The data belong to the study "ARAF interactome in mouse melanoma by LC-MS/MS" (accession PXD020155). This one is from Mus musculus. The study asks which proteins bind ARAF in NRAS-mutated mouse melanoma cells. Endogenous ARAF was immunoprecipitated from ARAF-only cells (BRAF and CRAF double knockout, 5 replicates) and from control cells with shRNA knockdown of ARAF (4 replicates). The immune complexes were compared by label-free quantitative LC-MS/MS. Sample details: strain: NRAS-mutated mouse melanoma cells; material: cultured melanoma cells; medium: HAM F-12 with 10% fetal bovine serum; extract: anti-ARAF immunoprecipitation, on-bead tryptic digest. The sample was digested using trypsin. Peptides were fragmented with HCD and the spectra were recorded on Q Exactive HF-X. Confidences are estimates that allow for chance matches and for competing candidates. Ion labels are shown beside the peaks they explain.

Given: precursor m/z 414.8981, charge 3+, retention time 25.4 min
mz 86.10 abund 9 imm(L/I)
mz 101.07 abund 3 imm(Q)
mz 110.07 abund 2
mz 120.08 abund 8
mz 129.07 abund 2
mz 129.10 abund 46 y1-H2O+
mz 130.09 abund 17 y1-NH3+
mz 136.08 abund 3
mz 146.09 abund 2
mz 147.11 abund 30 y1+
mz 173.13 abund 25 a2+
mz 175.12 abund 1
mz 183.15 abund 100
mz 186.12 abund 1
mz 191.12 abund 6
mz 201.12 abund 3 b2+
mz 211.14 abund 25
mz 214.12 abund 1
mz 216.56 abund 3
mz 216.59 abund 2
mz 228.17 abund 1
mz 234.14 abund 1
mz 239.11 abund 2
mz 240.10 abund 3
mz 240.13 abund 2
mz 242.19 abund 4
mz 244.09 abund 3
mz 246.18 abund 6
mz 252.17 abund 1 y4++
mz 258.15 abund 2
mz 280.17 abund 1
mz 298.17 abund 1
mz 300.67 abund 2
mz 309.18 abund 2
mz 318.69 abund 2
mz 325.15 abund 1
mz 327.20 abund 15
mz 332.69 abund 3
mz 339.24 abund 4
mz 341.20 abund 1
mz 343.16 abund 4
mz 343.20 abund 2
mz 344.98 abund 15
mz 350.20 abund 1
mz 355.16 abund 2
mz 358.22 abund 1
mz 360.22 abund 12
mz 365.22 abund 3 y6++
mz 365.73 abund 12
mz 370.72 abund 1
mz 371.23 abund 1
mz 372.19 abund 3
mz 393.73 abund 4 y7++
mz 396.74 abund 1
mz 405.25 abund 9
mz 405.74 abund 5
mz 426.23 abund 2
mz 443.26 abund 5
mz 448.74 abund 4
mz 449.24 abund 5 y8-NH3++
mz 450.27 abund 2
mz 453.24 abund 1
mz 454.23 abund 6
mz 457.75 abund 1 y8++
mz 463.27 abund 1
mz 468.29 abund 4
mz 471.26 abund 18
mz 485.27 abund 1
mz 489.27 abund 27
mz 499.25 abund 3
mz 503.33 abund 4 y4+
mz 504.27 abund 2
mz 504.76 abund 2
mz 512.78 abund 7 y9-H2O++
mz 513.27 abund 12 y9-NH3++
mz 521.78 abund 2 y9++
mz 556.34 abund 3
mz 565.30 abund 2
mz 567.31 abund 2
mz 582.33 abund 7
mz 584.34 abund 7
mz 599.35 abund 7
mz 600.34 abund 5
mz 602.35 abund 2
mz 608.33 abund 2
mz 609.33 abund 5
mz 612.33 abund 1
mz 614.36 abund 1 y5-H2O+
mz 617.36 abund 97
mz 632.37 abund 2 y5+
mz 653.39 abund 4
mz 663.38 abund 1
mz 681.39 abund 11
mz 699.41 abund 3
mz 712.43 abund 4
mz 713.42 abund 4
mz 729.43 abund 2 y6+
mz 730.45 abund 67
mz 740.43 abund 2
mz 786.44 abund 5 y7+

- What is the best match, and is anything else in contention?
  {"SLQQGPESLRK": 0.99}

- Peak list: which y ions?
  y1, y4, y5, y6, y7, y8 and y9.

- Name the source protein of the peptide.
  TRIO and F-actin-binding protein (Triobp, Q99KW3), residues 1829 to 1839.

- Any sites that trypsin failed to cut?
  1 found, after R10.